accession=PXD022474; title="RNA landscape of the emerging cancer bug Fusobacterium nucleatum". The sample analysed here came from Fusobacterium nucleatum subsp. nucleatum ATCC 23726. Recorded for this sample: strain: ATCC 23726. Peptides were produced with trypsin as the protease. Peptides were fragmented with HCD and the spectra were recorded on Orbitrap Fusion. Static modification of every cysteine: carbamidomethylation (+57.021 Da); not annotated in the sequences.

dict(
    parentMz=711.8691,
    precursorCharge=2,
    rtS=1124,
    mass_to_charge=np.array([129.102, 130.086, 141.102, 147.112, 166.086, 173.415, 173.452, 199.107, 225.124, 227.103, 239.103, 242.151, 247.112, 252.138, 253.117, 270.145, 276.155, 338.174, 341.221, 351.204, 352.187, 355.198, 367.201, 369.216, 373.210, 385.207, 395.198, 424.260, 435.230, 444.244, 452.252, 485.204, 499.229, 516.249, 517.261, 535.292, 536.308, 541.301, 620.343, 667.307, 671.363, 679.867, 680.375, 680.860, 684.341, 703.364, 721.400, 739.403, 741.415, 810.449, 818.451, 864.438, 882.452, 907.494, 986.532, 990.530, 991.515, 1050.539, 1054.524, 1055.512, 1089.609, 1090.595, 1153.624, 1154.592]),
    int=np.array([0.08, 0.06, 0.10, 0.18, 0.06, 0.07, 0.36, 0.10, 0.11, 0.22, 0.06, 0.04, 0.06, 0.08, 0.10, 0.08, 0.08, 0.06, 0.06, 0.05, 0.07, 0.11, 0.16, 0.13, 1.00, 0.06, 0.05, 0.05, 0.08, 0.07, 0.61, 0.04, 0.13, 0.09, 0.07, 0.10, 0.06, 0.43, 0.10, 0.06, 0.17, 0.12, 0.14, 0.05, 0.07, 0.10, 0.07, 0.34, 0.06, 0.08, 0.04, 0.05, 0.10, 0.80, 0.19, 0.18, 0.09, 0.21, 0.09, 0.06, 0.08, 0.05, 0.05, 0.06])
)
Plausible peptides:
  (fo)-KEVMPAPTPAPEK (prob. 30%)
Fragment ions: y1+ at 147.11 | y2+ at 276.16 | y3+ at 373.21 | y4+ at 444.24 | y5+ at 541.30 | y7+ at 739.40 | y8+ at 810.45 | y9+ at 907.49 | b3+ at 385.21 | b4+ at 516.25 | b6+ at 684.34 | b8+ at 882.45 | b10+ at 1050.54 | y1-NH3+ at 130.09 | y3-H2O+ at 355.20 | y7-H2O+ at 721.40 | b3-H2O+ at 367.20 | b4-NH3+ at 499.23 | b6-NH3+ at 667.31 | b8-H2O+ at 864.44 | b10-NH3++ at 517.26 | a1+ at 129.10 | precursor-NH3++ at 703.36 | int. PT at 199.11 | int. PE at 227.10 | int. APT-H2O at 252.14 | int. APT at 270.15 | int. PAPTPA at 535.29